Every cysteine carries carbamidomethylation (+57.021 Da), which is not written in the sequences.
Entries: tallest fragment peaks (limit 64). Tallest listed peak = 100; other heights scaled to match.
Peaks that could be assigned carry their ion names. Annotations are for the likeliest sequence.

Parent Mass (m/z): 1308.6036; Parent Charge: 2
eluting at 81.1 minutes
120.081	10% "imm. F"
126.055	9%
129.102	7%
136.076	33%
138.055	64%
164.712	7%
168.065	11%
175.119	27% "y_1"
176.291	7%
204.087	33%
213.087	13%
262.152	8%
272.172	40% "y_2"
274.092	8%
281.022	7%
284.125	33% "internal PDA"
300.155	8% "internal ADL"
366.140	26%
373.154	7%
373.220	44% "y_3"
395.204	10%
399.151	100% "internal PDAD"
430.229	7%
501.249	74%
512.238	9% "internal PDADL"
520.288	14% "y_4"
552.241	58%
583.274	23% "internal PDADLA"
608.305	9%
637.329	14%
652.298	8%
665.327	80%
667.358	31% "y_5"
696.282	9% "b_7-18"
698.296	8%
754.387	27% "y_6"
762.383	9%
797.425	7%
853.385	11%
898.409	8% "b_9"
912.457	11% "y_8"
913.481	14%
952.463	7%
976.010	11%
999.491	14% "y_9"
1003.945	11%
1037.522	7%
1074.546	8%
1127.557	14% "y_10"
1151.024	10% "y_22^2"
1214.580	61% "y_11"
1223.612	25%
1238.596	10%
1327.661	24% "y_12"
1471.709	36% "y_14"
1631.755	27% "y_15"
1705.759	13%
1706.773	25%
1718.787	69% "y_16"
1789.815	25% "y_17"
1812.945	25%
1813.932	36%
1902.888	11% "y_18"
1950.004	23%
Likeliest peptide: DSLPDADLASCGSLSQSSASFFTPR
Assignment confidence: confident, 99%
Modifications: only the fixed ones
Elemental formula: C110H170N30O42S
Error: +4.5 ppm
Matched intensity: 48%
Cleavages seen: 17 of 24
From protein: Pleckstrin homology-like domain family B member 2 (PHLDB2, Q86SQ0)
Location: 512-536
Taxon: Homo sapiens
Neutral mass: 2615.193 Da
Order taken from the database: D1-L3, P4-D7, G12-S13, S18-A19

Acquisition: Species: Homo sapiens. Recorded for this sample: material: kidney tissue; method: LC-MS/MS, Q Exactive HF. The proteins had been digested by trypsin. MS/MS fragmentation: HCD.